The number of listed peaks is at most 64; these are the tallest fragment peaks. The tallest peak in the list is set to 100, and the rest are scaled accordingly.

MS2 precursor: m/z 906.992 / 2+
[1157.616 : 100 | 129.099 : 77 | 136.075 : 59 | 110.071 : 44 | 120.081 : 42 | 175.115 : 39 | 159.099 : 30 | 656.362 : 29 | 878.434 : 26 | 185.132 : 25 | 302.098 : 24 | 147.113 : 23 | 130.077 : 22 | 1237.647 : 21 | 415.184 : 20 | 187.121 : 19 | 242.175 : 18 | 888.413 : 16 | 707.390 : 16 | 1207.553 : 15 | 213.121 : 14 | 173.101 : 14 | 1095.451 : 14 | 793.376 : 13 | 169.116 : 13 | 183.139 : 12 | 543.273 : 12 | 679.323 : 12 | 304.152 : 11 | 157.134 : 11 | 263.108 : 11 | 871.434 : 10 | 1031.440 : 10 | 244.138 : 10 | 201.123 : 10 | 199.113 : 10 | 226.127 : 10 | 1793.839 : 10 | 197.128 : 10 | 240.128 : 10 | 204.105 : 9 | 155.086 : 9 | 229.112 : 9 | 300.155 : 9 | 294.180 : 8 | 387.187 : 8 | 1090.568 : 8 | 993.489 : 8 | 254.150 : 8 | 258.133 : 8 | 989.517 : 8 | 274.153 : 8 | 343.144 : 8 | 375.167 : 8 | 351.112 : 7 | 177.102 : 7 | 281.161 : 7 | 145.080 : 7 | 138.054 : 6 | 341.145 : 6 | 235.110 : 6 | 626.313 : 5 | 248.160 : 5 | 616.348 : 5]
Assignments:
147.11,y1
248.16,y2
300.16,GEL internal
302.10,b3
387.19,a4
415.18,b4
543.27,b5
656.36,b6
989.52,y9
1157.62,y11
Possible peptides: {"N[+0.9840]GELKIPAINVNDSVTK": "75%", "something else": "25%"}
Precursor neutral mass: 1811.969 Da

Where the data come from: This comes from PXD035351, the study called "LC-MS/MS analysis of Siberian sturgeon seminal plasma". The analysed material came from Acipenser baerii. Proteomic characterisation of seminal plasma from mature male Siberian sturgeon after hormone-induced spermiation, combining gel-free LC-MS/MS with 2DE and blue native/SDS-PAGE. There are no experimental groups; six males were sampled and each sample was acquired over several MS1 scan ranges. Conditions of this sample: material: seminal plasma; treatment: LH-RH injection. Protein digestion was performed with trypsin. The instrument in this experiment was Orbitrap Exploris 480.